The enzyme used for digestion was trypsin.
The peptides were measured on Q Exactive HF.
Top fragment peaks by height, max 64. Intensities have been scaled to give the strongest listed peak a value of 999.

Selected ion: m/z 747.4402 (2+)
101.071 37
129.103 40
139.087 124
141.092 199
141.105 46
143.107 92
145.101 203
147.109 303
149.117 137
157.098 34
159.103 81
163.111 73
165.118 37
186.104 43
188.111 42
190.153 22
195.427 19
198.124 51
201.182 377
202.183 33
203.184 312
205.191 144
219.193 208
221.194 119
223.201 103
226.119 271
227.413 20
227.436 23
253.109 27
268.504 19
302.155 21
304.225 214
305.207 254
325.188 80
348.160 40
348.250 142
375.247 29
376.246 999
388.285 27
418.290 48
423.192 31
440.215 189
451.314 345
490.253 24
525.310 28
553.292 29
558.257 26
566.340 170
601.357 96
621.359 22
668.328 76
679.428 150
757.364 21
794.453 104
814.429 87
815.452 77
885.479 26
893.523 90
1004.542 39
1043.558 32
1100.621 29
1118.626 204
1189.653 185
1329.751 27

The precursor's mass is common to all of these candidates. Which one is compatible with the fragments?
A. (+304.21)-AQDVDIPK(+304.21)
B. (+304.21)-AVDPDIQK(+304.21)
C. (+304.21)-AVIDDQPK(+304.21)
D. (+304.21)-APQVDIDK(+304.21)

D fits best.

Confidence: 99%
Marked peaks: 451.314: y1, 566.340: y2, 679.428: y3, 794.453: y4, 893.523: y5, 1118.626: y7, 376.246: b1, 601.357: b3, 815.452: b5, 1043.558: b7, 1004.542: y6-NH3, 1100.621: y7-H2O, 348.250: a1, 553.292: internal PQVDI, 101.071: imm Q